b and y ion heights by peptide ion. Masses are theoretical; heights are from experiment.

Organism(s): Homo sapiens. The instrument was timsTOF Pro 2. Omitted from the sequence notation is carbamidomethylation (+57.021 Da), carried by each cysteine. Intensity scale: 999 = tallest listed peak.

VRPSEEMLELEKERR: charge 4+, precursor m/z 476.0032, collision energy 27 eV
256.177  529 <b2>;
331.220  170 <y2>;
349.677  248 <b6^2+>;
359.204  157 <y5^2+>;
415.746  561 <y6^2+>;
440.262  307 <b4>;
460.263  65 <y3>;
480.267  751 <y7^2+>;
536.809  398 <y8^2+>;
569.304  496 <b5>;
588.358  477 <y4>;
602.329  457 <y9^2+>;
666.851  470 <y10^2+>;
698.347  999 <b6>;
717.400  91 <y5>;
774.888  431 <y12^2+>;
829.387  313 <b7>;
830.484  85 <y6>;
959.527  431 <y7>;
1071.514  248 <b9>

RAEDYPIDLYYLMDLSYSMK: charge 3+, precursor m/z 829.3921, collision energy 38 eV
318.143  424 <b5^2+>;
365.185  581 <y3>;
366.669  320 <b6^2+>;
423.211  157 <b7^2+>;
472.215  300 <b4>;
480.725  581 <b8^2+>;
528.249  287 <y4>;
537.267  431 <b9^2+>;
544.262  137 <y9^2+>;
615.281  542 <y5>;
618.798  131 <b10^2+>;
635.278  999 <b5>;
700.330  268 <b11^2+>;
728.365  738 <y6>;
756.872  464 <b12^2+>;
843.392  385 <y7>;
845.415  72 <b7>;
926.449  307 <y15^2+>;
960.442  620 <b8>;
974.432  353 <y8>;
1073.526  823 <b9>;
1087.516  385 <y9>;
1236.589  85 <b10>;
1250.580  424 <y10>;
1399.653  72 <b11>;
1413.643  137 <y11>;
1643.777  163 <b13>

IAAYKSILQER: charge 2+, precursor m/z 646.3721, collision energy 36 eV
432.220  215 <y3>;
545.304  823 <y4>;
634.356  196 <b6>;
658.388  215 <y5>;
745.420  509 <y6>;
873.515  529 <y7>;
1036.579  215 <y8>;
1107.616  255 <y9>;
1178.653  999 <y10>

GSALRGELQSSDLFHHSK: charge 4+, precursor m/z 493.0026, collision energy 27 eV
371.204  256 <y3>;
442.225  999 <y7^2+>;
508.263  674 <y4>;
529.257  906 <y9^2+>;
655.331  627 <y5>;
671.347  558 <b7>;
768.415  279 <y6>;
784.431  511 <b8>;
970.474  929 <y8>;
1057.506  302 <y9>

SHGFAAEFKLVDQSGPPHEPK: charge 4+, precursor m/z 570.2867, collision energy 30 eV
282.120  505 <b3>;
352.690  118 <y6^2+>;
373.208  215 <y3>;
429.188  118 <b4>;
488.238  999 <b9^2+>;
500.225  376 <b5>;
510.267  763 <y4>;
544.780  311 <b10^2+>;
546.259  430 <y10^2+>;
571.262  398 <b6>;
595.794  269 <y11^2+>;
607.320  247 <y5>;
651.828  301 <b12^2+>;
652.336  516 <y12^2+>;
700.305  129 <b7>;
704.373  226 <y6>;
716.383  236 <y13^2+>;
761.394  774 <y7>;
847.373  666 <b8>;
976.485  107 <y9>;
1091.512  333 <y10>